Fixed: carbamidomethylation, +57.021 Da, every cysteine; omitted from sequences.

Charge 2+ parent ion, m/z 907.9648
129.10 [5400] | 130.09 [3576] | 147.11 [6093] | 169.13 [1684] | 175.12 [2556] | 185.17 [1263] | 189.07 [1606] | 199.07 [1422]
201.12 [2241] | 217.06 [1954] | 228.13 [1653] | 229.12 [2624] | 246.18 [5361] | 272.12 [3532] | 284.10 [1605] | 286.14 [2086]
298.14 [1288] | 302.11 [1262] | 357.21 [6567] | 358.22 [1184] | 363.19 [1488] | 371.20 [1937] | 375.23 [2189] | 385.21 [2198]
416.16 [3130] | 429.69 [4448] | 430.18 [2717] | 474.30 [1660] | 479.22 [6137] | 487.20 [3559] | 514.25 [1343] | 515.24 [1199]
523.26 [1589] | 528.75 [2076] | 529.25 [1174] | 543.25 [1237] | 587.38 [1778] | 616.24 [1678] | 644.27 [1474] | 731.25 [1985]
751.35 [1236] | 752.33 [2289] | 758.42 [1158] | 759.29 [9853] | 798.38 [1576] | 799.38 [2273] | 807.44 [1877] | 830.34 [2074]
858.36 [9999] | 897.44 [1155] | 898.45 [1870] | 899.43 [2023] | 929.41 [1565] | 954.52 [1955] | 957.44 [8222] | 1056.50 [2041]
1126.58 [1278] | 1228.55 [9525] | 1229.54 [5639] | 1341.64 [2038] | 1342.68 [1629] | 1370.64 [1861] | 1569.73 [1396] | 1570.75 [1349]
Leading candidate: M(+15.99)S(-18.01)INAEDVVVGDLVEVK, 35%; alternatively M(+15.99)SINAE(-18.01)DVVVGDLVEVK, 25%; alternatively M(+15.99)SINAED(-18.01)VVVGDLVEVK, 25%
Too few site-determining ions to place the modification firmly.
Assignments for the first candidate: 147.11 is y1 | 246.18 is y2 | 375.23 is y3 | 587.38 is y5 | 217.06 is b2 | 644.27 is b6 | 759.29 is b7 | 858.36 is b8 | 957.44 is b9 | 1056.50 is b10 | 1228.55 is b12 | 1341.64 is b13 | 1569.73 is b15 | 129.10 is y1-H2O | 130.09 is y1-NH3 | 357.21 is y3-H2O | 189.07 is a2 | 899.43 is parent-NH3 2+ | 201.12 is DL-CO internal | 229.12 is DL internal | 272.12 is VGD internal | 286.14 is GDL internal | 385.21 is VGDL internal

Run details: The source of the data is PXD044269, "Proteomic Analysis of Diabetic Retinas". Derived from Mus musculus. Experimental condition: strain: C57BL/6J; material: retina; extract: global proteome (no glycan enrichment). For digestion, trypsin was used. Fragment spectra were generated by HCD and measured on LTQ Orbitrap Velos.